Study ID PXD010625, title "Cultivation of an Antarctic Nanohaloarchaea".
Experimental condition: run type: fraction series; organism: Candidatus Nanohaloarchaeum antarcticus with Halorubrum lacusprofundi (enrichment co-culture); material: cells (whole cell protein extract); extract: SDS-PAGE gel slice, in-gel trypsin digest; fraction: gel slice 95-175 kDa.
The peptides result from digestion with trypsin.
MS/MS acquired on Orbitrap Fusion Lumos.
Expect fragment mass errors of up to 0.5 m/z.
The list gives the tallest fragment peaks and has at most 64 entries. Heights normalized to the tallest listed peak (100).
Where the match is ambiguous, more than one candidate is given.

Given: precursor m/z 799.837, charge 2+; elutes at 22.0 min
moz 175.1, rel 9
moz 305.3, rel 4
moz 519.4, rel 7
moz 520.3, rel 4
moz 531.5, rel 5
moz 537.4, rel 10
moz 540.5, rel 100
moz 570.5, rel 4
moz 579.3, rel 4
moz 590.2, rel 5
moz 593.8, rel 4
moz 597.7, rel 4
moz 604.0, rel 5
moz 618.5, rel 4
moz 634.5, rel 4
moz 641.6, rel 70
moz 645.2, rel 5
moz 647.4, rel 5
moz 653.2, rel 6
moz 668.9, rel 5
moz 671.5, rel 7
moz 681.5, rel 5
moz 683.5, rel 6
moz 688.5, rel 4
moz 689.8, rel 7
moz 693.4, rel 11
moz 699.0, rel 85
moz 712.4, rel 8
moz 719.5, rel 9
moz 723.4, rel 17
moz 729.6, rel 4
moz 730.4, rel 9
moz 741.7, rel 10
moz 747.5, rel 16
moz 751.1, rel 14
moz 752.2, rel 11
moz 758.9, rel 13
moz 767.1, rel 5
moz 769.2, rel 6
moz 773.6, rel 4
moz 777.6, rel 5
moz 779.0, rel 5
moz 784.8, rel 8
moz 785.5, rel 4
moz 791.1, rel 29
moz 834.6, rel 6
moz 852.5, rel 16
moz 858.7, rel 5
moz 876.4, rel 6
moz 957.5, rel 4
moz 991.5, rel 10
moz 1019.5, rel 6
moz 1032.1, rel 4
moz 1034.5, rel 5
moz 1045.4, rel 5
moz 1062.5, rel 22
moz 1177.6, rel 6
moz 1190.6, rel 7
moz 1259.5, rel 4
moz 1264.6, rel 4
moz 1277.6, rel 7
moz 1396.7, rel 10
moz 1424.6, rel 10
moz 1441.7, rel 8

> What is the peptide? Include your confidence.
SDDSDAREGEQSFR [near certain]

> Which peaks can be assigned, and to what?
a(2) or y(1): 175.1
y(2)-NH3: 305.3
y(4)-H2O: 519.4
y(4): 537.4
y(9) 2+: 540.5
y(11) 2+: 641.6
y(12) 2+: 699.0
a(7): 719.5
y(6): 723.4
b(7)-NH3: 730.4
b(7) or y(13)-H2O 2+: 747.5
prec-H2O 2+: 791.1
y(7)-H2O: 834.6
y(7): 852.5
b(8): 876.4
y(8)-NH3: 991.5
a(10): 1034.5
b(10)-NH3: 1045.4
b(10) or y(9)-NH3: 1062.5
y(10)-NH3: 1177.6
b(11): 1190.6
b(12)-H2O: 1259.5
y(11)-NH3: 1264.6
b(12): 1277.6
y(12): 1396.7
b(13): 1424.6

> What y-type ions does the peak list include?
y4, y6, y7, y9, y11 and y12.

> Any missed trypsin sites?
Total missed: 1 (after R7).

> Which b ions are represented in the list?
b8, b11, b12 and b13.